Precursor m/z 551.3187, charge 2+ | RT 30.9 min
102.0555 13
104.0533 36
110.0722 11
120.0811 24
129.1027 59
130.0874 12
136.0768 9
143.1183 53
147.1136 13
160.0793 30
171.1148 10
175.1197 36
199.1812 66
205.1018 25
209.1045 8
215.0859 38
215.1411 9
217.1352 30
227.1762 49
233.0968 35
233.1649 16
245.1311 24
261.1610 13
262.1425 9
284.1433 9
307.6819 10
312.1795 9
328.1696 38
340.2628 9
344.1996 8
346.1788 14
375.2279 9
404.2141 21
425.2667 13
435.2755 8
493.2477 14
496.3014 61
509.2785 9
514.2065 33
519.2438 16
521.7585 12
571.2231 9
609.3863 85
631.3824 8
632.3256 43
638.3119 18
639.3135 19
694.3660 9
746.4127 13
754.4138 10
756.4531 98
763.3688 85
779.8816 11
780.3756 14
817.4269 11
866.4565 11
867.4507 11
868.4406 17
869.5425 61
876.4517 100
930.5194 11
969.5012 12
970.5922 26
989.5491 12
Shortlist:
* MTLFIALHR: near certain, 99%
Matched intensity: 39%
Bond coverage: 8 of 8
Protein: succinate dehydrogenase (frdB, Q726C8)
Position in protein: 34-42
Taxon: Nitratidesulfovibrio vulgaris
Stretches of unproven order: none
Assigned peaks: imm M 104.0533, imm H 110.0722, imm F 120.0811, y1 175.1197, a2 205.1018, b2-H2O 215.0859, b2 233.0968, y2 312.1795, b3-H2O 328.1696, b3 346.1788, y3 425.2667, y7^2 435.2755, b4 493.2477, y4 496.3014, y5 609.3863, y6 756.4531, y7 869.5425, y8 970.5922

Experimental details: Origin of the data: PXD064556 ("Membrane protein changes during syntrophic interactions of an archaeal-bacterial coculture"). The study covers Nitratidesulfovibrio vulgaris str. Hildenborough and Methanococcus maripaludis S2. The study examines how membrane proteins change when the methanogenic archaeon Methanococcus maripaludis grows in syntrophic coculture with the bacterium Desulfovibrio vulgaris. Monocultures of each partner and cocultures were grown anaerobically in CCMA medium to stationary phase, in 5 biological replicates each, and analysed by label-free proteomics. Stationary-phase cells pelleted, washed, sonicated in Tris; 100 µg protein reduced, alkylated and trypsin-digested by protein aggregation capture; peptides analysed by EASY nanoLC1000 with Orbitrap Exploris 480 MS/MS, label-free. Recorded for this sample: material: whole cells; medium: CCMA medium, anaerobic, 37 °C; time: stationary phase. Protein digestion was performed with trypsin. Peptides were fragmented with HCD and the spectra were recorded on Orbitrap Exploris 480.